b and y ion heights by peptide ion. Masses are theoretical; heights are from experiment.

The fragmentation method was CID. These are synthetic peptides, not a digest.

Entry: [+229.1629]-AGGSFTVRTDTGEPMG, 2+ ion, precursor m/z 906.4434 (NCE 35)
> 754.881: 1000 b13^2+
> 611.325: 613 b10^2+
> 868.927: 532 b15^2+
> 803.407: 177 b14^2+
> 756.343: 145 y15^2+
> 1508.754: 145 b13
> 690.359: 97 b12^2+
> 849.467: 97 b7
> 1511.679: 97 y15
> 699.322: 81 y13^2+
> 1221.642: 81 b10
> 661.849: 65 b11^2+
> 750.398: 65 b6
> 304.133: 48 y3
> 503.288: 48 b8^2+
> 1163.536: 48 y11
> 301.207: 32 b1
> 502.282: 32 b4
> 591.244: 32 y6
> 649.351: 32 b5
> 706.271: 32 y7
> 727.833: 32 y14^2+
> 963.420: 32 y9
> 1062.488: 32 y10
> 1310.604: 32 y12
> 1379.712: 32 b12
> 433.175: 16 y4
> 553.811: 16 b9^2+
> 807.319: 16 y8
> 1005.568: 16 b8
> 1454.658: 16 y14

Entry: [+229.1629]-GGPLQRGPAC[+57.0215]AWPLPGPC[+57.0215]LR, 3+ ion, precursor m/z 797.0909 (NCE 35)
> 909.497: 1000 y8
> 740.888: 820 b12^2+
> 845.956: 610 b14^2+
> 699.361: 530 y6
> 776.382: 500 y14^2+
> 647.848: 280 b11^2+
> 682.409: 270 b5
> 612.329: 250 b10^2+
> 922.993: 160 b16^2+
> 1095.577: 150 y9
> 747.871: 110 y13^2+
> 1051.535: 110 b18^2+
> 1108.077: 100 b19^2+
> 602.308: 90 y5
> 419.758: 80 b6^2+
> 554.350: 80 b4
> 1166.614: 80 y10
> 545.286: 70 y4
> 812.445: 70 y7
> 1023.530: 70 y18^2+
> 1551.756: 70 y14
> 350.184: 60 y6^2+
> 532.314: 60 b9^2+
> 1480.768: 60 b12
> 854.432: 50 y15^2+
> 1294.689: 50 b11
> 344.213: 40 b2
> 448.234: 40 y3
> 496.796: 40 b8^2+
> 789.414: 40 b13^2+
> 1063.621: 40 b9
> 838.510: 30 b6
> 894.482: 30 b15^2+
> 1326.645: 30 y11
> 1690.905: 30 b14
> 287.192: 20 b1
> 301.658: 20 y5^2+
> 441.266: 20 b3
> 548.292: 20 y9^2+
> 663.826: 20 y11^2+
> 895.531: 20 b7
> 918.461: 20 y16^2+
> 971.520: 20 b17^2+
> 975.003: 20 y17^2+
> 1494.734: 20 y13
> 288.203: 10 y2
> 992.584: 10 b8
> 1223.652: 10 b10

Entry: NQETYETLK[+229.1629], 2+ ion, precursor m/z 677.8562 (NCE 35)
> 376.276: 1000 y1
> 489.360: 410 y2
> 590.407: 410 y3
> 719.450: 390 y4
> 979.437: 320 b8
> 882.513: 270 y5
> 983.561: 260 y6
> 1112.604: 230 y7
> 473.199: 220 b4
> 765.305: 180 b6
> 636.262: 170 b5
> 866.353: 170 b7
> 372.151: 130 b3
> 620.835: 110 y8^2+
> 243.109: 100 b2
> 441.760: 20 y5^2+
> 360.229: 10 y4^2+

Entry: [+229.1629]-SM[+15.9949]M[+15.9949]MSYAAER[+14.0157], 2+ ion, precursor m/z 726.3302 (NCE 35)
> 1263.526: 1000 b9
> 710.347: 440 y6
> 1135.458: 280 y9
> 1063.446: 260 b7
> 1134.483: 230 b8
> 623.315: 200 y5
> 317.202: 180 b1
> 992.409: 140 b6
> 841.387: 130 y7
> 742.314: 80 b4
> 389.214: 70 y3
> 460.251: 70 y4
> 568.233: 70 y9^2+
> 611.273: 70 b3
> 829.346: 70 b5
> 988.423: 70 y8
> 318.177: 60 y2
> 464.238: 60 b2

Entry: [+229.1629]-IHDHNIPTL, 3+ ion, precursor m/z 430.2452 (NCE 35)
> 579.317: 1000 b8^2+
> 480.313: 640 b2
> 330.202: 200 y3
> 528.793: 90 b7^2+
> 132.102: 50 y1
> 298.174: 40 b3^2+
> 423.725: 30 b5^2+
> 233.150: 20 y2
> 557.329: 20 y5
> 595.340: 20 b3
> 366.703: 10 b4^2+

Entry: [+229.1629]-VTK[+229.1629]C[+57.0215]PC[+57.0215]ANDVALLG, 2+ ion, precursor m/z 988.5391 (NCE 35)
> 894.481: 1000 b12^2+
> 837.939: 450 b11^2+
> 951.023: 450 b13^2+
> 752.886: 350 b9^2+
> 802.420: 310 b10^2+
> 773.900: 40 y12^2+
> 947.575: 40 b4
> 787.544: 30 b3
> 695.373: 20 b8^2+
> 824.423: 20 y13^2+
> 932.451: 20 y9
> 1029.503: 20 y10
> 638.351: 10 b7^2+
> 1275.695: 10 b7
> 1603.834: 10 b10